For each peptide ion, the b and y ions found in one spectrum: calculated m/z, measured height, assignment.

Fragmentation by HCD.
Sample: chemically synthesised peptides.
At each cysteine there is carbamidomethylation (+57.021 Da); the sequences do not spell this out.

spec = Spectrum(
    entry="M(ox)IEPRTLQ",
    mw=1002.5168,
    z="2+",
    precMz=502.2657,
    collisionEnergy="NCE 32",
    peakList=[(147.08,12,"y1"),(260.16,1,"y2"),(261.13,17,"b2"),(307.68,2,"y5++"),(390.17,12,"b3"),(517.31,2,"y4"),(614.36,100,"y5"),(743.40,49,"y6"),(856.49,11,"y7"),(857.45,8,"b7")]
)

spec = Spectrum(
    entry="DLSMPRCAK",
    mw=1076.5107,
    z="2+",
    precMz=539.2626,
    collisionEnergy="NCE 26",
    peakList=[(147.11,13,"y1"),(218.15,2,"y2"),(229.12,49,"b2"),(316.15,47,"b3"),(378.18,2,"y3"),(381.69,14,"y6++"),(425.21,80,"y7++"),(447.19,2,"b4"),(466.21,2,"b8++"),(481.75,71,"y8++"),(534.28,3,"y4"),(631.33,96,"y5"),(700.34,2,"b6"),(762.37,29,"y6"),(849.41,100,"y7"),(860.38,4,"b7"),(931.41,16,"b8")]
)

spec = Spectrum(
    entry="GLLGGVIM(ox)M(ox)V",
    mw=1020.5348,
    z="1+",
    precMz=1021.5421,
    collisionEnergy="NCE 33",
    peakList=[(171.11,6,"b2"),(265.12,60,"y2"),(284.20,9,"b3"),(341.22,6,"b4"),(398.24,19,"b5"),(412.16,100,"y3"),(497.31,48,"b6"),(525.24,28,"y4"),(610.39,13,"b7"),(624.31,2,"y5"),(738.35,3,"y7"),(757.43,7,"b8"),(851.44,5,"y8"),(904.46,2,"b9")]
)

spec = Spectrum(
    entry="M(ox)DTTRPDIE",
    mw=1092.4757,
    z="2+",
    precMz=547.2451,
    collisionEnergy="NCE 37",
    peakList=[(148.06,71,"y1"),(261.14,18,"y2"),(263.07,49,"b2"),(311.14,2,"b5++"),(364.12,6,"b3"),(376.17,21,"y3"),(417.18,12,"b7++"),(473.22,28,"y4"),(473.73,1,"y8++"),(621.27,13,"b5"),(629.33,25,"y5"),(718.32,1,"b6"),(730.37,85,"y6"),(831.42,100,"y7"),(833.35,56,"b7"),(946.45,62,"y8")]
)

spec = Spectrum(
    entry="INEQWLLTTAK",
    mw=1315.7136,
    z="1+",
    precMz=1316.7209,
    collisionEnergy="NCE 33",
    peakList=[(218.15,21,"y2"),(228.13,32,"b2"),(319.20,22,"y3"),(357.18,39,"b3"),(420.25,48,"y4"),(485.24,50,"b4"),(533.33,61,"y5"),(646.41,42,"y6"),(671.31,100,"b5"),(784.40,53,"b6"),(832.49,25,"y7"),(897.48,15,"b7"),(960.55,10,"y8")]
)

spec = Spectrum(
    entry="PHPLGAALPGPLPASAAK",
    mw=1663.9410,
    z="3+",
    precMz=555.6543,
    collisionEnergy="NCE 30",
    peakList=[(147.11,3,"y1"),(235.12,15,"b2"),(272.66,5,"y6++"),(287.16,3,"b6++"),(322.68,8,"b7++"),(376.22,2,"y4"),(377.73,27,"y8++"),(406.24,3,"y9++"),(445.26,4,"b4"),(454.76,100,"y10++"),(502.28,3,"b5"),(511.31,3,"y11++"),(544.31,64,"y6"),(573.31,16,"b6"),(644.35,89,"b7"),(657.39,5,"y7"),(754.45,34,"y8"),(757.44,67,"b8"),(811.47,40,"y9"),(908.52,74,"y10"),(911.51,8,"b10")]
)

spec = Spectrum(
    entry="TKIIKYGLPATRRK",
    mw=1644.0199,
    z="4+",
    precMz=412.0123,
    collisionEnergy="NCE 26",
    peakList=[(147.11,8,"y1"),(230.15,18,"b2"),(243.49,1,"y6+++"),(292.71,2,"b5++"),(343.23,13,"b3"),(354.55,8,"y9+++"),(364.73,26,"y6++"),(374.24,4,"b6++"),(397.24,22,"y10+++"),(421.27,6,"y7++"),(434.94,11,"y11+++"),(449.78,74,"y8++"),(456.32,10,"b4"),(472.63,52,"y12+++"),(515.33,18,"y13+++"),(531.31,100,"y9++"),(584.41,2,"b5"),(595.36,51,"y10++"),(651.90,15,"y11++"),(708.45,1,"y12++")]
)

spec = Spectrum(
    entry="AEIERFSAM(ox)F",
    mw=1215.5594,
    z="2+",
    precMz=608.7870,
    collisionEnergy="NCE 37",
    peakList=[(166.09,51,"y1"),(201.09,85,"b2"),(313.12,29,"y2"),(314.17,7,"b3"),(373.70,1,"b6++"),(384.16,3,"y3"),(417.21,4,"b7++"),(443.21,3,"b4"),(599.31,37,"b5"),(746.38,12,"b6"),(774.36,12,"y6"),(833.42,50,"b7"),(903.40,20,"y7"),(904.45,100,"b8"),(1016.49,22,"y8"),(1051.49,9,"b9"),(1145.53,2,"y9")]
)

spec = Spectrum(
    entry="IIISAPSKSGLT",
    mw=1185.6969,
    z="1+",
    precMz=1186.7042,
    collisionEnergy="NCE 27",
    peakList=[(227.18,6,"b2"),(340.26,2,"b3"),(427.29,2,"b4"),(498.33,3,"b5"),(505.30,8,"y5"),(689.38,100,"y7"),(760.42,16,"y8"),(810.51,5,"b8"),(847.45,21,"y9"),(897.54,20,"b9"),(954.56,9,"b10"),(960.54,13,"y10"),(1067.65,42,"b11")]
)

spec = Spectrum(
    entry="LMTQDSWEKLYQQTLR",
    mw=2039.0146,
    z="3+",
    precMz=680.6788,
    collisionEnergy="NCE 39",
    peakList=[(175.12,45,"y1"),(245.13,26,"b2"),(288.20,13,"y2"),(389.25,17,"y3"),(517.31,29,"y4"),(525.31,11,"y8++"),(589.83,4,"y9++"),(645.37,49,"y5"),(682.87,4,"y10++"),(726.39,11,"y11++"),(783.90,10,"y12++"),(808.43,100,"y6"),(898.45,7,"y14++"),(921.52,81,"y7"),(963.97,3,"y15++"),(1049.61,53,"y8"),(1178.65,42,"y9"),(1364.73,11,"y10"),(1451.76,10,"y11"),(1566.79,12,"y12")]
)